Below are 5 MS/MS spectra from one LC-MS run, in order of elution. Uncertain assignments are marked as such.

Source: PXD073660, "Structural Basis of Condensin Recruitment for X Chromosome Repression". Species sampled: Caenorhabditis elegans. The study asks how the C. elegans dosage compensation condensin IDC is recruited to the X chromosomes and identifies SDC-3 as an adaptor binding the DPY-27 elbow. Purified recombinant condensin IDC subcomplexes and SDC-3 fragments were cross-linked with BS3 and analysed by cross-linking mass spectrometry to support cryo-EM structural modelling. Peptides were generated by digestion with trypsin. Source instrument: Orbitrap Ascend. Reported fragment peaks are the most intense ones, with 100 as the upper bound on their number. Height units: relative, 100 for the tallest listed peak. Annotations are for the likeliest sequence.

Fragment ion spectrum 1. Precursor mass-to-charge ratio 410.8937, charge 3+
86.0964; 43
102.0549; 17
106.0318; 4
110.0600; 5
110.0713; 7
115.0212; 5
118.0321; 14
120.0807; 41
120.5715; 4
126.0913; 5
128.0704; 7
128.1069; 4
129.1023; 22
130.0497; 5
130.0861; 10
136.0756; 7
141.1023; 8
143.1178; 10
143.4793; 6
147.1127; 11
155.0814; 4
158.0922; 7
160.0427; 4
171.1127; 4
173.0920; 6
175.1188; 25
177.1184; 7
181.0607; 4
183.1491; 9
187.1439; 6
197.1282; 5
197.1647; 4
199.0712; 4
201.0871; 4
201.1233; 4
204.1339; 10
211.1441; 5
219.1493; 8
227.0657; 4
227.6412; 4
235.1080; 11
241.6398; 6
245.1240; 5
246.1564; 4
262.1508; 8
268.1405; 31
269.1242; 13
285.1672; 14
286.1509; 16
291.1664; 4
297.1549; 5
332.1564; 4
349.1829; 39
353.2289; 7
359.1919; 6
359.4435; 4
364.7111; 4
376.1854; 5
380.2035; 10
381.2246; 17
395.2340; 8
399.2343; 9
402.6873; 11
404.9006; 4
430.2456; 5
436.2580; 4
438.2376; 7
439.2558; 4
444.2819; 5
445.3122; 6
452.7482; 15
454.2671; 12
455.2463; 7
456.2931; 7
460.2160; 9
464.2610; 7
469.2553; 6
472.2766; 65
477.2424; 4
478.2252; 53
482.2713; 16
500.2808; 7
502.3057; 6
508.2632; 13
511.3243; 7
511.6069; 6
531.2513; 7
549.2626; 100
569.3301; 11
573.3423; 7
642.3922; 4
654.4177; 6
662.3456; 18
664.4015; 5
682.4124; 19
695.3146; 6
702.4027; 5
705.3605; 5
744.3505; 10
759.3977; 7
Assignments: 549.26 y5 | 472.28 b4 | 478.23 y4 | 86.10 imm(L/I) | 349.18 y3 | 175.12 y1 | 682.41 b6 | 662.35 y6 | 102.05 imm(E) | 285.17 b5 2+ | 454.27 b4-H2O | 569.33 b5 | 380.20 y7 2+ | 143.12 a1 | 183.15 int(LP-CO) | 460.22 y4-H2O | 262.15 y2 | 455.25 b4-NH3 | 759.40 y7 | 531.25 y5-H2O | 158.09 y1-NH3 | 173.09 int(AE-CO) | 359.19 b3 | 654.42 a6 | 211.14 int(LP) | 245.12 y2-NH3 | 444.28 a4 | 664.40 b6-H2O | 332.16 y3-NH3 | 201.09 int(AE) | 171.11 b1 | 120.57 b2-H2O 2+
Peptide call: (ac)-KSTLPLAESSR
Posterior probability: 55%

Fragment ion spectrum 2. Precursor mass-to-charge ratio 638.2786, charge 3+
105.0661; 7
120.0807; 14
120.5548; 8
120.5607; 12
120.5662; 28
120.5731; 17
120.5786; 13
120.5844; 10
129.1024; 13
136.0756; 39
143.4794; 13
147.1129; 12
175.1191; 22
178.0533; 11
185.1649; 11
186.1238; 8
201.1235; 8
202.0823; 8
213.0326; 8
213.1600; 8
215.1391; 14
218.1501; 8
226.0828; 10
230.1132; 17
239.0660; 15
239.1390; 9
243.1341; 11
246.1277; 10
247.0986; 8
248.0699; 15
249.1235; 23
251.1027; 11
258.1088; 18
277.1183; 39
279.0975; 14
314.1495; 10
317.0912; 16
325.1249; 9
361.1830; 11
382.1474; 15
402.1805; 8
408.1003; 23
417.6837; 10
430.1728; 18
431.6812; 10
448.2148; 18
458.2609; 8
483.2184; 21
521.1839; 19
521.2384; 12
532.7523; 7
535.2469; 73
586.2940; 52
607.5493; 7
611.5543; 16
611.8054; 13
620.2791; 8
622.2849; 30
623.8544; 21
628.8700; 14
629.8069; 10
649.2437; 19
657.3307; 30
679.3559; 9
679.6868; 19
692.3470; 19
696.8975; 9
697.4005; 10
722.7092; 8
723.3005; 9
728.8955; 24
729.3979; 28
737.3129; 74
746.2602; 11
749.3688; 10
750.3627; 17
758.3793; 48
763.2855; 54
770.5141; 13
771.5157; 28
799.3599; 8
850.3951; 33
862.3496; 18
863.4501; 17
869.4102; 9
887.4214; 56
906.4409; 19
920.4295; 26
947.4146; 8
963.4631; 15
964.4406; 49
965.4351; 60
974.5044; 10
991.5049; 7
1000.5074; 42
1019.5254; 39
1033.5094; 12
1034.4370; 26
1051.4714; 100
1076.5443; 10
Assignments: 1051.47 y9 | 737.31 y6 | 763.29 b6 | 964.44 y8 | 850.40 y7 | 622.28 y5 | 1034.44 y9-NH3 | 408.10 b3 | 521.18 b4 | 649.24 b5 | 862.35 b7 | 248.07 b2 | 129.10 y1-H2O | 521.24 y4 | 147.11 y1 | 746.26 b6-NH3 | 218.15 y2 | 947.41 y8-NH3 | 201.12 y2-NH3 | 402.18 int(C(cam)IQ)
Peptide call: SC(cam)C(cam)IQNVSNLDTC(pam)EAK
Posterior probability: 75%

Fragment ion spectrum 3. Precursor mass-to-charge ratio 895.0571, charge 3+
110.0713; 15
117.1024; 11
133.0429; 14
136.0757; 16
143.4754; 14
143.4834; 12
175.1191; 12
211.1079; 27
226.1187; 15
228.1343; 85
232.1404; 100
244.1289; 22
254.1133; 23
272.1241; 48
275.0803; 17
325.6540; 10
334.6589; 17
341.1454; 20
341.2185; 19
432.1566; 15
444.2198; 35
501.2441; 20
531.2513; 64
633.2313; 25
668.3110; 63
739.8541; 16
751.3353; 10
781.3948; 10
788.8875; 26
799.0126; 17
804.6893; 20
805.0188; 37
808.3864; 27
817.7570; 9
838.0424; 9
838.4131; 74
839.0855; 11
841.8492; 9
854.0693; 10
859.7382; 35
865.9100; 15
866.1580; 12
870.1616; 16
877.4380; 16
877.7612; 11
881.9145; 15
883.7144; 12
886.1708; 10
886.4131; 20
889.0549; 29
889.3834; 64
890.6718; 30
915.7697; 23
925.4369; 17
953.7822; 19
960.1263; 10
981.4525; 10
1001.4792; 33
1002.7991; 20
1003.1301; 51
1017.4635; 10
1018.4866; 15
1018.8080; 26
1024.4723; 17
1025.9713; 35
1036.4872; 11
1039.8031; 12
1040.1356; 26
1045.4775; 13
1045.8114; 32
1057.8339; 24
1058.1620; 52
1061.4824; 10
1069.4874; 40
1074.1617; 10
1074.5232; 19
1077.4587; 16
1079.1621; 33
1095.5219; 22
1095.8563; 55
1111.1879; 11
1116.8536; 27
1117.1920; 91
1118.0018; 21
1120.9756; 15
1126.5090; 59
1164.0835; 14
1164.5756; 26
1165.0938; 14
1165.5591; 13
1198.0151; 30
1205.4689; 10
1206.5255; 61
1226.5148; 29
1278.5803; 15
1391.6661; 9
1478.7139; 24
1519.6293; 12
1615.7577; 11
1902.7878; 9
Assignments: 232.14 y2 | 228.13 int(LN) | 838.41 y8 | 531.25 y5 | 889.38 parent-NH3 3+ | 668.31 y6 | 1206.53 y21 2+ | 1126.51 y20 2+ | 272.12 b3 | 1069.49 y19 2+ | 805.02 y21 3+ isotope | 1025.97 y18 2+ | 444.22 y4 | 1001.48 y9 | 1198.02 y21-NH3 2+ | 1226.51 b22 2+ | 889.05 parent-H2O 3+ | 808.39 y14 2+ | 633.23 b6 | 1478.71 y13 | 254.11 b3-H2O | 244.13 a3 | 1118.00 y20-NH3 2+ | 804.69 y21 3+ | 501.24 y9 2+ | 334.66 y6 2+ | 275.08 int(C(cam)N) | 925.44 y16 2+ | 136.08 imm(Y) | 739.85 y13 2+ | 881.91 y15 2+ | 1278.58 y11 | 110.07 imm(H) | 432.16 b4 | 133.04 imm(C(cam)) | 175.12 y1 | 1519.63 b14 | 1615.76 y14 | 325.65 y6-H2O 2+ | 1205.47 b11 | 781.39 y7 | 1017.46 y18-NH3 2+ | 841.85 b15 2+ | 1391.67 y12
Peptide call: (fo)-GSVC(cam)NSSNSFHSLNYYGIHSPDGR
Posterior probability: 50%
Could also be: GS(fo)VC(cam)NSSNSFHSLNYYGIHSPDGR (confidence 40%)
Localization is not certain.
From protein: Condensin complex subunit dpy-26 (dpy-26, G5EGE9)
Location: 274-297
Species: Caenorhabditis elegans

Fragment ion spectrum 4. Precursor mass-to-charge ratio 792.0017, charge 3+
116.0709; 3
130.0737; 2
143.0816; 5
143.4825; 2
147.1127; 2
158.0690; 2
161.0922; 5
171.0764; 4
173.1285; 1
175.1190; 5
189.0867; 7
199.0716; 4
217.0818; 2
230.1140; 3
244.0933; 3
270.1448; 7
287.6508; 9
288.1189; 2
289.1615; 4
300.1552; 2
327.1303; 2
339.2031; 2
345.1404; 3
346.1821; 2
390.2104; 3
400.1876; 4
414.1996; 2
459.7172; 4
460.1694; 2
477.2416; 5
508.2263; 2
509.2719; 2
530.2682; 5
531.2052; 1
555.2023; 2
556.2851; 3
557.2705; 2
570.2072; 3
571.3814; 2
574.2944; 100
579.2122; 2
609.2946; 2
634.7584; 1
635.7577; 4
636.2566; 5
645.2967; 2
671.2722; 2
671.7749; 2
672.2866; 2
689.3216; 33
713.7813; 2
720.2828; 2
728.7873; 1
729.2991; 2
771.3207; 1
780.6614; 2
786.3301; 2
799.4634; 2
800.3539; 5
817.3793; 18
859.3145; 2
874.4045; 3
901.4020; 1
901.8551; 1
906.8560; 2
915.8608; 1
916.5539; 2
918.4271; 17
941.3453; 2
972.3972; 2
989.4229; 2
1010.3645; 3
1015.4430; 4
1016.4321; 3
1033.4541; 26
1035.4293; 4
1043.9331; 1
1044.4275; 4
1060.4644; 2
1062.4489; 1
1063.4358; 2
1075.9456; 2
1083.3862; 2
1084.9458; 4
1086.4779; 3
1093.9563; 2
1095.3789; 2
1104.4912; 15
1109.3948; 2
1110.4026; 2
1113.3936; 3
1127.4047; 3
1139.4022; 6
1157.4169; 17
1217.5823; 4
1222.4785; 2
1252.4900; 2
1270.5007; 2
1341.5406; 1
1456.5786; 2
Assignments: 574.29 y5 | 689.32 y6 | 1033.45 y9 | 817.38 y7 | 1157.42 b11 | 918.43 y8 | 1104.49 y10 | 287.65 y5 2+ | 189.09 b2 | 270.14 b3-H2O | 1139.40 b11-H2O | 477.24 y4 | 175.12 y1 | 800.35 y7-NH3 | 161.09 a2 | 1217.58 y11 | 171.08 b2-H2O | 1015.44 y9-H2O | 1084.95 y20-NH3 2+ | 289.16 y2 | 199.07 int(SE-H2O) | 459.72 y8 2+ | 400.19 y7-H2O 2+ | 1016.43 y9-NH3 | 1086.48 y10-H2O | 390.21 y3 | 556.29 y5-H2O | 230.11 int(TQ) | 345.14 int(DTQ) | 244.09 int(QD) | 1010.36 b10-H2O | 786.33 parent-NH3 3+ | 300.16 int(LAD) | 414.20 b5-H2O | 508.23 y9-H2O 2+ | 557.27 y5-NH3 | 1270.50 b12 | 1252.49 b12-H2O | 609.29 y11 2+ | 460.17 int(DTQD) | 941.35 b9 | 327.13 int(DTQ-H2O) | 217.08 int(SE) | 288.12 int(ADT) | 1341.54 b13 | 901.40 y8-NH3
Peptide call: STVGSILDDSELADTQDPSTNR plus an iron(III) ion in place of three protons (+52.911 Da), site not determined
Posterior probability: 90%
From protein: Condensin complex subunit capg-1 (capg-1, G5EFJ4)
Location: 479-500
Species: Caenorhabditis elegans

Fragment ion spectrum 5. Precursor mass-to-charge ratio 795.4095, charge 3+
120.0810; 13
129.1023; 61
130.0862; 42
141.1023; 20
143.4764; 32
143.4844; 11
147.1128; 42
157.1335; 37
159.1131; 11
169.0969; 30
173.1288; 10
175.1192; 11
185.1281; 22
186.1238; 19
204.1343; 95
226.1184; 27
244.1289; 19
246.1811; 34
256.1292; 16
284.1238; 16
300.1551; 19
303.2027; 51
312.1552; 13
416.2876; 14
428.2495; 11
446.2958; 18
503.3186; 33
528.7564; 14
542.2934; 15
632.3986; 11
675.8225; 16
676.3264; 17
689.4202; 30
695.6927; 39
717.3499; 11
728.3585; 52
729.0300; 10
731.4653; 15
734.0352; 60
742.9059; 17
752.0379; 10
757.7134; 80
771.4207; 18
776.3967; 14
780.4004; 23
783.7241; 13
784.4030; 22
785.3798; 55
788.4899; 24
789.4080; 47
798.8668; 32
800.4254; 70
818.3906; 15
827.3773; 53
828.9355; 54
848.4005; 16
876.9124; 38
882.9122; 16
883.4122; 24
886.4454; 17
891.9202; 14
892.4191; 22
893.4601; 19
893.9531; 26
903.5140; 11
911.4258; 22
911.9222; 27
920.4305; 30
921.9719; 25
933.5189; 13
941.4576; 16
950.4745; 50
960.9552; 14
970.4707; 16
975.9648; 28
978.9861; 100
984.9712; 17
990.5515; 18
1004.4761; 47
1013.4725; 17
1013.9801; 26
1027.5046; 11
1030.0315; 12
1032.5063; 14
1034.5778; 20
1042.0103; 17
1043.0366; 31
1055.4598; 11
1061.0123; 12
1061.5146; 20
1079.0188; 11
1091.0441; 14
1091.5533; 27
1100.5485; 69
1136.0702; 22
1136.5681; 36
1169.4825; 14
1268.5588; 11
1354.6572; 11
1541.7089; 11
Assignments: 978.99 y17 2+ | 757.71 y20 3+ | 1100.55 y19 2+ | 129.10 y1-H2O | 734.04 y19 3+ | 828.94 y14 2+ | 827.38 b14 2+ | 728.36 b7 | 789.41 parent-H2O 3+ | 1004.48 b18-H2O 2+ | 147.11 y1 | 130.09 y1-NH3 | 695.69 y18 3+ | 876.91 b15 2+ | 157.13 a2 | 1136.57 y20 2+ isotope | 246.18 y2 | 1043.04 y18 2+ | 920.43 b16 2+ | 1091.55 y19-H2O 2+ | 911.92 b16-NH3 2+ | 1013.98 b18 2+ isotope | 921.97 y16 2+ | 1136.07 y20 2+ | 185.13 b2 | 911.43 b16-H2O 2+ | 1061.51 b19-NH3 2+ | 1034.58 y10 | 244.13 int(DK) | 300.16 b3 | 446.30 y4 | 676.33 b11 2+ isotope | 886.45 y15 2+ | 1013.47 b18 2+ | 742.91 y13 2+ | 970.47 y17-NH3 2+ | 675.82 b11 2+ | 731.47 y7 | 542.29 b5 | 528.76 b9 2+ | 960.96 b17-H2O 2+ | 933.52 y9 | 120.08 imm(F) | 1061.01 b19-H2O 2+ | 428.25 b4 | 632.40 y6 | 717.35 b12-H2O 2+
Peptide call: IADKNADD(cam)RFFTSDVSVSLVK
Posterior probability: 35%
Could also be: IADKNAD(cam)DRFFTSDVSVSLVK (confidence 35%)
Localization is not certain.